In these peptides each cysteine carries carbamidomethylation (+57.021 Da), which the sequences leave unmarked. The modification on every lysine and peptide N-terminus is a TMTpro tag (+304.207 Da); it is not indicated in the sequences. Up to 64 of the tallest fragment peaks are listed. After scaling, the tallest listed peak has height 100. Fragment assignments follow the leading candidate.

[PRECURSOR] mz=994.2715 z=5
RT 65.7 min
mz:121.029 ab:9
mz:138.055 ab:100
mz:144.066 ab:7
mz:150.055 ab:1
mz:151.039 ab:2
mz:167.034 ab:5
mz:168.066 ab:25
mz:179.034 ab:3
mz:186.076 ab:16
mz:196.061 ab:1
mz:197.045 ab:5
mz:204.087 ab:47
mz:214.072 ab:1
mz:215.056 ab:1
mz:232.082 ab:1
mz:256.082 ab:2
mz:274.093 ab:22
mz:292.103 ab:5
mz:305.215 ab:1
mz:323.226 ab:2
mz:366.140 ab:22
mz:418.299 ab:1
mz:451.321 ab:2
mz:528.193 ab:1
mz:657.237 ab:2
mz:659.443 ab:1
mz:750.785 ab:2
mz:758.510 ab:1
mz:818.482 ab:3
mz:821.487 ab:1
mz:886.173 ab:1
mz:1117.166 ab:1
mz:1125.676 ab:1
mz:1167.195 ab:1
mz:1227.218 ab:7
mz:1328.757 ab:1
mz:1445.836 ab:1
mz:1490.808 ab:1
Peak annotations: ox HexNAc fragment at 138.055; ox HexNAc at 204.087; ox HexNAc-2H2O at 168.066; ox HexHexNAc at 366.140; ox NeuAc-H2O at 274.093; ox HexNAc-H2O at 186.076; ox HexNAc fragment at 144.066; Y1 2+ at 1227.218; ox NeuAc at 292.103; Y1 3+ at 818.482; y1 at 451.321; ox HexHexNAcNeuAc at 657.237; Y0 3+ at 750.785; Y2 3+ at 886.173; ox Hex2HexNAc at 528.193; Y0 2+ at 1125.676; b4 at 758.510; Y4 2+ at 1490.808; b1 at 418.299; whole tag at 305.215; b3 at 659.443; Y2 2+ at 1328.757
Interpretation: LLQVVYLHSNNITK carrying about 2717 Da of N-glycan of unsettled composition, fairly confident

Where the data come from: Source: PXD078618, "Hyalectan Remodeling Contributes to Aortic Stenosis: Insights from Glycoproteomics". The sample was sourced from Homo sapiens. The sample: material: aortic valve leaflet; extract: guanidine HCl extract, glycopeptide enriched (HILIC-Z); multiplexed groups: control valve, noncalcified and calcified regions of diseased valve, pooled reference. Digestion was done with trypsin. For these measurements the instrument was Orbitrap Ascend and fragmentation was done by HCD.